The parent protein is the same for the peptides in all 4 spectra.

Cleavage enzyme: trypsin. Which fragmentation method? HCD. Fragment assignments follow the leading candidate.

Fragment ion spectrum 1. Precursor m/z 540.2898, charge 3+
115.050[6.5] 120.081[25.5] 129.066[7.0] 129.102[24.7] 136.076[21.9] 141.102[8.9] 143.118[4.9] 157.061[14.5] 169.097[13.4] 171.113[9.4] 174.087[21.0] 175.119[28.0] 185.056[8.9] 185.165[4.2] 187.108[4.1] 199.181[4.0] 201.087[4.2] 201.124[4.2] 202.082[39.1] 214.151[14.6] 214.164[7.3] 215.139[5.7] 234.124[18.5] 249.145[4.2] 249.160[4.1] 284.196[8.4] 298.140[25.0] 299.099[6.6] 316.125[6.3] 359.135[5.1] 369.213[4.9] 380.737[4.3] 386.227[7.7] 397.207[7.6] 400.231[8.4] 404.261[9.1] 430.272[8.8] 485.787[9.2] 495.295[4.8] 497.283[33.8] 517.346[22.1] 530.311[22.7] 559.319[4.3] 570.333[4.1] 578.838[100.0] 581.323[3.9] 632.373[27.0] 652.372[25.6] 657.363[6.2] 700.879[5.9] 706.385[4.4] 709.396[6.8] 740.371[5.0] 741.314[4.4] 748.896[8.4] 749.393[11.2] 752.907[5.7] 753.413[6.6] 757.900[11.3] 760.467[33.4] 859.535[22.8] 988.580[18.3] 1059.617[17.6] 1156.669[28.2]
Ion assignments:
- F immonium, 120.081
- internal-PA-CO, 141.102
- internal-PA, 169.097
- a2, 174.087
- y1, 175.119
- b2-NH3, 185.056
- internal-AE, 201.087
- b2, 202.082
- internal-LT, 215.139
- internal-PAE, 298.140
- b3-NH3, 299.099
- b3, 316.125
- y6++, 380.737
- internal-PAEV, 397.207
- y3, 404.261
- y7++, 430.272
- y8-H2O++, 485.787
- y4, 517.346
- y9++, 530.311
- y10++, 578.838
- y5, 632.373
- y11++, 652.372
- y12-NH3++, 700.879
- y12++, 709.396
- y13++, 752.907
- y13++ iso1, 753.413
- y6, 760.467
- y7, 859.535
- y8, 988.580
- y9, 1059.617
- y10, 1156.669
Rank 1: NSNFPAEVKDLTKR, 99%
Further peaks fit a co-eluting peptide: VALVYGQM[Oxidation]NEPPGAR (3+, m/z 539.94): b2 171.113, b3 284.196, y4 400.231, y5 497.283, y7 740.371

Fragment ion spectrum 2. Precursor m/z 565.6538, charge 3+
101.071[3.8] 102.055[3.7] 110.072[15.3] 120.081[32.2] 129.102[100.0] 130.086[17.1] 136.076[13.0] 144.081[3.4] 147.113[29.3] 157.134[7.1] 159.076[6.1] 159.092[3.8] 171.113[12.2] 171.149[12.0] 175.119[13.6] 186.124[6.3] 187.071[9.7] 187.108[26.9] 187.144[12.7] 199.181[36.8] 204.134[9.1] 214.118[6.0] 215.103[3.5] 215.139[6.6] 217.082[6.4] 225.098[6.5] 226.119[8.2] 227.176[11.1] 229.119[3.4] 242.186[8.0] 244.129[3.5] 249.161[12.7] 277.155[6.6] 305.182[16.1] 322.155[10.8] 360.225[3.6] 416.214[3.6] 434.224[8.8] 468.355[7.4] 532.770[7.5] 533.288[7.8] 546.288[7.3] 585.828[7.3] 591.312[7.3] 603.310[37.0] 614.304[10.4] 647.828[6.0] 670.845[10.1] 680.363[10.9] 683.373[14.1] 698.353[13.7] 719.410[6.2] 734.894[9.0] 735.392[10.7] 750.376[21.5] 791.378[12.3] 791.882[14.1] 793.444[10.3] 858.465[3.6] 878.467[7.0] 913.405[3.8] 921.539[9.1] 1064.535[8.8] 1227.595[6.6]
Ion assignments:
- F immonium, 120.081
- y1-H2O, 129.102
- y1-NH3, 130.086
- Y immonium, 136.076
- y1, 147.113
- a2, 199.181
- b2, 227.176
- y3, 360.225
- b4, 468.355
- y10++, 532.770
- y5, 546.288
- y6, 603.310
- y11++, 614.304
- y12++, 670.845
- y13++, 734.894
- y13++ iso1, 735.392
- y7, 750.376
- y8, 878.467
- y10, 1064.535
- y11, 1227.595
Rank 1: LLKLYADKFGADNVK, 99%
Further peaks fit a co-eluting peptide: LGETDEEKLFVETGK (3+, m/z 565.62): b2 171.113, y2 204.134, y3 305.182, y4 434.224, y6 680.363, y7 793.444, y8 921.539

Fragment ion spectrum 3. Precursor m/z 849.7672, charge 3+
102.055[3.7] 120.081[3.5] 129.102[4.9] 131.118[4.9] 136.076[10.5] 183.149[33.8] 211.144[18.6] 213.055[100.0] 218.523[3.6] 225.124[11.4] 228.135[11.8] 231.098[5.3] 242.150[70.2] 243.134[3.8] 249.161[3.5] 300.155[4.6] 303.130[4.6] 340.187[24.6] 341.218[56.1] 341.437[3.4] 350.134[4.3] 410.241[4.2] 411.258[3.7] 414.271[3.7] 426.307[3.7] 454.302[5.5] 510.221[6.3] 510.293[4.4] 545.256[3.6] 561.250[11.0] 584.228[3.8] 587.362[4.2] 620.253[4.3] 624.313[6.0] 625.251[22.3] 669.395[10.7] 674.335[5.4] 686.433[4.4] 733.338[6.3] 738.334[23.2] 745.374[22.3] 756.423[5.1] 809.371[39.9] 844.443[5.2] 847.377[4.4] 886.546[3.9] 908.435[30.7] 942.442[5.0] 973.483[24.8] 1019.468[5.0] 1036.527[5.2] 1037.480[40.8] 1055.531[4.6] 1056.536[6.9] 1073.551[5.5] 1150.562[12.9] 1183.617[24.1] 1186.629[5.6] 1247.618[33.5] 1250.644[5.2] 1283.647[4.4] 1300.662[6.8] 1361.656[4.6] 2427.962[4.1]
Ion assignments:
- E immonium, 102.055
- y1-H2O, 129.102
- internal-PI-CO, 183.149
- internal-PI, 211.144
- b2-NH3, 225.124
- internal-QV, 228.135
- internal-TE, 231.098
- b2, 242.150
- internal-EL, 243.134
- internal-EVA, 300.155
- internal-SQS, 303.130
- internal-PIE, 340.187
- b3, 341.218
- a4, 426.307
- b4, 454.302
- y4, 510.221
- internal-PIEVA, 510.293
- y5-CH4SO, 561.250
- y11++, 624.313
- y5, 625.251
- b6, 669.395
- y6-CH4SO, 674.335
- y6, 738.334
- y7-CH4SO, 745.374
- b7, 756.423
- y7, 809.371
- y8-CH4SO, 844.443
- y8, 908.435
- y9-CH4SO, 973.483
- y9-H2O, 1019.468
- y9, 1037.480
- b10-H2O, 1055.531
- b10, 1073.551
- y10, 1150.562
- y11-CH4SO, 1183.617
- b11, 1186.629
- y11, 1247.618
- b12-NH3, 1283.647
- b12, 1300.662
- y12, 1361.656
Rank 1: IQVISQSSTELNPIEVAIDEM[Oxidation]SK, 99%

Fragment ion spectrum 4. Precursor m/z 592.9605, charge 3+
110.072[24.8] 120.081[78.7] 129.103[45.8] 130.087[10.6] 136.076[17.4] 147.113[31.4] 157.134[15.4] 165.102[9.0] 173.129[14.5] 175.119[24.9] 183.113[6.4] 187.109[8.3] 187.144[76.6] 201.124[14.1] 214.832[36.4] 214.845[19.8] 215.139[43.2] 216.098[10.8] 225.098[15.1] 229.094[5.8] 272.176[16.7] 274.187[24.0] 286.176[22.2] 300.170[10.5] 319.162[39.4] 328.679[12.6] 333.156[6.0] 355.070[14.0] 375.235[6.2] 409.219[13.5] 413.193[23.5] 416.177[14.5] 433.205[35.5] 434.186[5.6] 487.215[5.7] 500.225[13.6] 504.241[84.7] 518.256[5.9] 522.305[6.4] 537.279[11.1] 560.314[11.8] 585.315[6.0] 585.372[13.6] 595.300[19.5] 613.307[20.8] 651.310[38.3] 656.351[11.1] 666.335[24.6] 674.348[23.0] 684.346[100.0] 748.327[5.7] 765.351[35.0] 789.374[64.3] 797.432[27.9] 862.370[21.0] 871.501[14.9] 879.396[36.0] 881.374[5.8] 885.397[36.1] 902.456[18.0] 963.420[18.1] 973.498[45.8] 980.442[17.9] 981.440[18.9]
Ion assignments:
- H immonium, 110.072
- F immonium, 120.081
- y1-H2O, 129.103
- y1-NH3, 130.087
- y1, 147.113
- internal-SL-CO, 173.129
- internal-SL-H2O, 183.113
- internal-IT-CO, 187.144
- internal-SL, 201.124
- internal-IT, 215.139
- internal-TN, 216.098
- internal-HS, 225.098
- internal-NN, 229.094
- internal-AIT, 286.176
- y3, 319.162
- internal-NFA, 333.156
- internal-HSLA, 409.219
- b3, 413.193
- y4-NH3, 416.177
- y4, 433.205
- y5-NH3, 487.215
- b4, 500.225
- y5, 504.241
- a5, 585.315
- b5-H2O, 595.300
- b5, 613.307
- y6, 651.310
- a6, 656.351
- b6-H2O, 666.335
- b6, 684.346
- y7-NH3, 748.327
- y7, 765.351
- b7, 797.432
- y8-NH3, 862.370
- y8, 879.396
- y9-NH3, 963.420
- y9, 980.442
- y9 iso1, 981.440
Rank 1: FQHSLAITNNFANGDK, 99%

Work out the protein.
Dedicator of cytokinesis protein 10 (DOCK10, Q96BY6, Homo sapiens).